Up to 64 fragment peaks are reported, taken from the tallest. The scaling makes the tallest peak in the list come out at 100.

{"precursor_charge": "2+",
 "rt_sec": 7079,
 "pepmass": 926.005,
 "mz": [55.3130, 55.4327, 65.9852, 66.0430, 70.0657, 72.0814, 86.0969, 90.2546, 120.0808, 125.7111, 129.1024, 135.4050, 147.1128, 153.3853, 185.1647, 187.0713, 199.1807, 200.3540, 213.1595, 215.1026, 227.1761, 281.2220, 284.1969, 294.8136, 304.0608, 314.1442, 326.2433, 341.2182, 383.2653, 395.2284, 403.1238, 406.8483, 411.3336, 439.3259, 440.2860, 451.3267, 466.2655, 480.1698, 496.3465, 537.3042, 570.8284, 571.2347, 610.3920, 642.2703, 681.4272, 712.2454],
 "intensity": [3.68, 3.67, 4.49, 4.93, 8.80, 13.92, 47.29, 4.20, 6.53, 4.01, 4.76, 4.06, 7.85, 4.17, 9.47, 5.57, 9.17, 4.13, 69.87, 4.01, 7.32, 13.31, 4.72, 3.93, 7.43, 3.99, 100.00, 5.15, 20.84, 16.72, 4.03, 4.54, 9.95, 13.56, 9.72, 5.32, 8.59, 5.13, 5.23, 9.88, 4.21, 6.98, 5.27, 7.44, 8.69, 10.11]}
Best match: VLIIGGGAANFSDVAATFK
Assignment confidence: firm
Chemical formula: C85H135N21O25
Explained intensity: 71%
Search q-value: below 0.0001
Protein: ATP-citrate synthase (CNAG_04640, J9W0K1)
Protein's organism: Cryptococcus neoformans
Interpreted peaks: b3 = 326.2433 | b2 = 213.1595 | immonium L/I = 86.0969 | y3 = 395.2284 | immonium V = 72.0814 | b4 = 439.3259 | a4 = 411.3336 | y5 = 537.3042 | a2 = 185.1647 | internal LI-CO = 199.1807 | b8 = 681.4272 | y4 = 466.2655 | y1 = 147.1128 | internal LI = 227.1761 | immonium F = 120.0808 | b7 = 610.3920 | b5 = 496.3465 | internal IIGG = 341.2182 | y1-H2O = 129.1024 | internal IIG = 284.1969 | internal DV = 215.1026 | internal GAAN = 314.1442

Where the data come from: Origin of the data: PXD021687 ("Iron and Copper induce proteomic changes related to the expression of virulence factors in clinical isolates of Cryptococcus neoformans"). Sample source (organism): Cryptococcus neoformans VNI. Sample details: strain: clinical isolate 2807 (VNI); material: cytoplasmic protein extract of yeast cells; medium: minimal medium. Enzyme used for proteolysis: trypsin. Data acquired on Q Exactive HF.